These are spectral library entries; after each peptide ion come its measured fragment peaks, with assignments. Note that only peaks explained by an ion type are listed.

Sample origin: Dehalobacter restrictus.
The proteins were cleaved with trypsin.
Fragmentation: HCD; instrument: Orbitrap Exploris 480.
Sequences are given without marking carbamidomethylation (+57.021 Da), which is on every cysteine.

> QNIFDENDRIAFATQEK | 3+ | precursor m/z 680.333
m/z: 120.08, y: 100.00, assignment: imm. F
m/z: 842.40, y: 95.97, assignment: y(14)++
m/z: 768.87, y: 88.68, assignment: y(13)++
m/z: 129.10, y: 77.06, assignment: y(1)-H2O
m/z: 147.11, y: 69.78, assignment: y(1)
m/z: 674.66, y: 52.05, assignment: p-NH3+++
m/z: 711.36, y: 43.92, assignment: y(12)++
m/z: 225.10, y: 42.62, assignment: b(2)-H2O
m/z: 243.11, y: 40.28, assignment: b(2)
m/z: 130.09, y: 38.95, assignment: y(1)-NH3
m/z: 226.08, y: 37.24, assignment: b(2)-NH3
m/z: 258.15, y: 37.06, assignment: y(2)-H2O
m/z: 899.45, y: 33.35, assignment: y(15)++ 13C
m/z: 276.16, y: 31.10, assignment: y(2)
m/z: 674.33, y: 30.51, assignment: p-H2O+++
m/z: 723.36, y: 24.52, assignment: y(6)
m/z: 505.26, y: 24.13, assignment: y(4)
m/z: 339.17, y: 23.77, assignment: b(3)-NH3
m/z: 759.37, y: 22.89, assignment: b(13)-H2O++ 13C
m/z: 898.94, y: 22.61, assignment: y(15)++
m/z: 576.30, y: 19.19, assignment: y(5)
m/z: 794.41, y: 16.81, assignment: y(7)
m/z: 387.19, y: 16.42, assignment: y(3)-NH3
m/z: 532.30, y: 16.29, assignment: y(9)++
m/z: 758.86, y: 15.55, assignment: b(13)-H2O++
m/z: 338.18, y: 15.17, assignment: b(3)-H2O
m/z: 833.90, y: 14.50, assignment: y(14)-NH3++
m/z: 646.83, y: 14.21, assignment: y(11)++
m/z: 702.35, y: 13.60, assignment: y(12)-H2O++
m/z: 386.20, y: 13.27, assignment: y(3)-H2O
m/z: 649.81, y: 12.67, assignment: b(11)-H2O++
m/z: 600.28, y: 12.30, assignment: b(5)-H2O
How sure: high

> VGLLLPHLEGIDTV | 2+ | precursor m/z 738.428
m/z: 270.18, y: 100.00, assignment: b(3)
m/z: 219.13, y: 69.73, assignment: y(2)
m/z: 980.50, y: 68.95, assignment: y(9)
m/z: 647.35, y: 50.73, assignment: int. PHLEGI
m/z: 284.20, y: 45.34, assignment: int. GLL
m/z: 383.27, y: 41.67, assignment: b(4)
m/z: 355.27, y: 41.60, assignment: a(4)
m/z: 1257.72, y: 35.67, assignment: b(12)
m/z: 477.25, y: 32.54, assignment: int. PHLE
m/z: 1029.61, y: 31.69, assignment: b(10)
m/z: 534.27, y: 29.52, assignment: int. PHLEG
m/z: 962.50, y: 29.52, assignment: y(9)-H2O
m/z: 118.09, y: 23.58, assignment: y(1)
m/z: 316.15, y: 23.57, assignment: y(3)-H2O
m/z: 1093.59, y: 23.30, assignment: y(10)
m/z: 348.20, y: 21.86, assignment: int. LPH
m/z: 883.45, y: 19.58, assignment: y(8)
m/z: 1142.69, y: 19.48, assignment: b(11)
m/z: 157.10, y: 19.45, assignment: b(2)
m/z: 468.35, y: 18.31, assignment: a(5)
m/z: 397.28, y: 17.18, assignment: int. GLLL
m/z: 972.59, y: 15.00, assignment: b(9)
m/z: 1206.67, y: 12.90, assignment: y(11)
m/z: 201.12, y: 11.82, assignment: y(2)-H2O
m/z: 843.54, y: 11.65, assignment: b(8)
m/z: 730.46, y: 11.18, assignment: b(7)
m/z: 461.29, y: 10.28, assignment: int. LLPH
m/z: 496.35, y: 9.94, assignment: b(5)
m/z: 1114.70, y: 9.16, assignment: a(11)
m/z: 1075.57, y: 7.82, assignment: y(10)-H2O
m/z: 815.55, y: 6.64, assignment: a(8)
m/z: 300.16, y: 6.37, assignment: int. LEG
m/z: 1376.78, y: 6.21, assignment: y(13)
m/z: 746.39, y: 5.71, assignment: y(7)
m/z: 1340.76, y: 5.70, assignment: b(13)-H2O
m/z: 1358.77, y: 5.10, assignment: b(13)
m/z: 110.07, y: 4.98, assignment: imm. H
m/z: 334.16, y: 4.95, assignment: y(3)
m/z: 387.19, y: 4.38, assignment: int. GIDT
m/z: 380.19, y: 3.78, assignment: int. HLE
m/z: 1188.66, y: 3.56, assignment: y(11)-H2O
m/z: 286.14, y: 3.54, assignment: int. GID
How sure: high

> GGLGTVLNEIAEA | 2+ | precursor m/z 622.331
m/z: 201.09, y: 100.00, assignment: y(2)-H2O
m/z: 357.18, y: 24.06, assignment: int. LNE
m/z: 467.26, y: 17.70, assignment: b(6)-H2O
m/z: 823.43, y: 15.60, assignment: b(9)-H2O
m/z: 824.42, y: 12.01, assignment: b(9)-NH3
m/z: 841.44, y: 11.35, assignment: b(9)
m/z: 219.10, y: 10.71, assignment: y(2)
m/z: 368.19, y: 9.56, assignment: b(5)-H2O
m/z: 580.34, y: 8.14, assignment: b(7)-H2O
m/z: 228.13, y: 8.03, assignment: b(3)
m/z: 428.21, y: 7.06, assignment: int. NEIA
m/z: 290.13, y: 6.11, assignment: y(3)
m/z: 485.27, y: 5.36, assignment: b(6)
m/z: 456.24, y: 5.29, assignment: int. VLNE
m/z: 285.16, y: 4.06, assignment: b(4)
m/z: 314.17, y: 3.99, assignment: int. EIA
m/z: 272.12, y: 3.53, assignment: y(3)-H2O
m/z: 470.26, y: 3.48, assignment: int. LNEI
m/z: 240.13, y: 3.25, assignment: int. GTV-H2O
m/z: 327.20, y: 3.24, assignment: int. VLN
m/z: 570.36, y: 3.03, assignment: a(7)
m/z: 386.20, y: 3.02, assignment: b(5)
m/z: 954.52, y: 2.90, assignment: b(10)
m/z: 457.28, y: 2.82, assignment: a(6)
m/z: 339.17, y: 2.69, assignment: int. LNE-H2O
m/z: 937.50, y: 2.65, assignment: b(10)-NH3
m/z: 258.15, y: 2.52, assignment: int. GTV
m/z: 358.21, y: 2.44, assignment: a(5)
m/z: 598.36, y: 2.20, assignment: b(7)
m/z: 200.14, y: 2.14, assignment: a(3)
m/z: 936.52, y: 2.10, assignment: b(10)-H2O
How sure: high

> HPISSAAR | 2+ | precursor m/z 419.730
m/z: 110.07, y: 100.00, assignment: imm. H
m/z: 701.39, y: 67.43, assignment: y(7)
m/z: 491.26, y: 43.41, assignment: y(5)
m/z: 410.72, y: 31.76, assignment: p-H2O++
m/z: 604.34, y: 25.15, assignment: y(6)
m/z: 183.15, y: 21.39, assignment: int. PI-CO
m/z: 235.12, y: 17.65, assignment: b(2)
m/z: 175.12, y: 15.27, assignment: y(1)
m/z: 330.19, y: 10.57, assignment: b(3)-H2O
m/z: 351.20, y: 7.12, assignment: y(7)++
m/z: 173.13, y: 5.23, assignment: int. IS-CO
m/z: 211.14, y: 5.01, assignment: int. PI
m/z: 158.09, y: 4.37, assignment: y(1)-NH3
m/z: 404.23, y: 3.88, assignment: y(4)
m/z: 684.37, y: 3.73, assignment: y(7)-NH3
m/z: 683.38, y: 3.31, assignment: y(7)-H2O
m/z: 201.12, y: 2.98, assignment: int. IS
m/z: 229.13, y: 2.74, assignment: y(2)-NH3
m/z: 646.33, y: 2.41, assignment: b(7)-H2O
m/z: 575.29, y: 2.09, assignment: b(6)-H2O
m/z: 298.18, y: 2.04, assignment: int. PIS
m/z: 112.09, y: 2.01, assignment: imm. R-NH3
m/z: 474.23, y: 1.69, assignment: y(5)-NH3
m/z: 473.25, y: 1.56, assignment: y(5)-H2O
m/z: 317.15, y: 1.51, assignment: int. SSAA
m/z: 300.17, y: 1.45, assignment: y(3)-NH3
m/z: 586.33, y: 1.35, assignment: y(6)-H2O
m/z: 246.16, y: 1.29, assignment: y(2)
m/z: 317.19, y: 1.19, assignment: y(3)
m/z: 664.34, y: 1.15, assignment: b(7)
m/z: 348.20, y: 1.12, assignment: b(3)
m/z: 246.11, y: 1.10, assignment: int. SSA
m/z: 228.10, y: 1.09, assignment: int. SSA-H2O
m/z: 456.25, y: 1.06, assignment: int. PISSA
m/z: 387.20, y: 1.03, assignment: y(4)-NH3
How sure: high